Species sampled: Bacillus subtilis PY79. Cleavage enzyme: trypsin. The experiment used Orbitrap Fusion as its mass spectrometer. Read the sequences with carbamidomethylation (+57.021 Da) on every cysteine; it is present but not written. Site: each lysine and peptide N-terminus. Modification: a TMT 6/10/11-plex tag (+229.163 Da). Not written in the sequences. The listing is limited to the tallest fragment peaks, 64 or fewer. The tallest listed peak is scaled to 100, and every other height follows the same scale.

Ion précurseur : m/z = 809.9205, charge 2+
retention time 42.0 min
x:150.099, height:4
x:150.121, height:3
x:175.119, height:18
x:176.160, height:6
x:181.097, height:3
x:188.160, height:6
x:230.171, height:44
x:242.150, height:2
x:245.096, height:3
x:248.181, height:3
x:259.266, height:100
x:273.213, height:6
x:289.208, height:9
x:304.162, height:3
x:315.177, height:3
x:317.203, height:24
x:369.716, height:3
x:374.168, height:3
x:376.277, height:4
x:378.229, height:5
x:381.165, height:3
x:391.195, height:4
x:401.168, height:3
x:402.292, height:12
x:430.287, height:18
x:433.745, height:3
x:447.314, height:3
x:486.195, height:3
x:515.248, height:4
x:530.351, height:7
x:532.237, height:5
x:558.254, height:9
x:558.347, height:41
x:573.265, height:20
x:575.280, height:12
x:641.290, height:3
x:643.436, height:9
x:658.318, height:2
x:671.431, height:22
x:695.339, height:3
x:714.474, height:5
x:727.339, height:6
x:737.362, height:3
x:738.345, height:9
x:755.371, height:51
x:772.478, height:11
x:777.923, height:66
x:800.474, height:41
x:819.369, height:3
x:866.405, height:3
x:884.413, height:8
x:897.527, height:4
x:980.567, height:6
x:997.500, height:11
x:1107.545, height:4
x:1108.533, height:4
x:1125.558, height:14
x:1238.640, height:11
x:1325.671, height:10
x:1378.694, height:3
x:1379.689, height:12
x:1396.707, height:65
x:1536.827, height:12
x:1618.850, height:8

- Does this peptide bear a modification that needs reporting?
  Yes - oxidation on M7.

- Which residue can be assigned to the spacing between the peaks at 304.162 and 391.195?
  The residue mass of serine (S) is 87.032, which matches the gap of 87.033.

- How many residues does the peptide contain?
  12 residues long.

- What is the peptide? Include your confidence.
  * SIQLEPM(ox)PSSER [99%]

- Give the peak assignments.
  175.12 = y(1), 230.17 = intact tag, 289.21 = a(1), 304.16 = y(2), 317.20 = b(1), 374.17 = y(3)-NH3, 391.20 = y(3), 401.17 = PSSE internal, 402.29 = a(2), 430.29 = b(2), 530.35 = a(3), 558.25 = y(5)-NH3, 558.35 = b(3), 575.28 = y(5), 643.44 = a(4), 658.32 = y(6)-CH4SO, 671.43 = b(4), 755.37 = y(7)-CH4SO, 772.48 = a(5), 777.92 = parent-CH4SO++, 800.47 = b(5), 819.37 = y(7), 884.41 = y(8)-CH4SO, 897.53 = b(6), 980.57 = b(7)-CH4SO, 997.50 = y(9)-CH4SO, 1125.56 = y(10)-CH4SO, 1238.64 = y(11)-CH4SO

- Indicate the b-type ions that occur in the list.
  b1, b2, b3, b4, b5 and b6.

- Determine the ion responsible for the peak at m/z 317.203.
  Peak at m/z 317.203, assigned b(1): the first residue (S), charge 1+.

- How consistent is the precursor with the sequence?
  The calculated value is m/z 809.9190, and the resulting error is +1.8 ppm.

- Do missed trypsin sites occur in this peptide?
  Missed cleavages: none.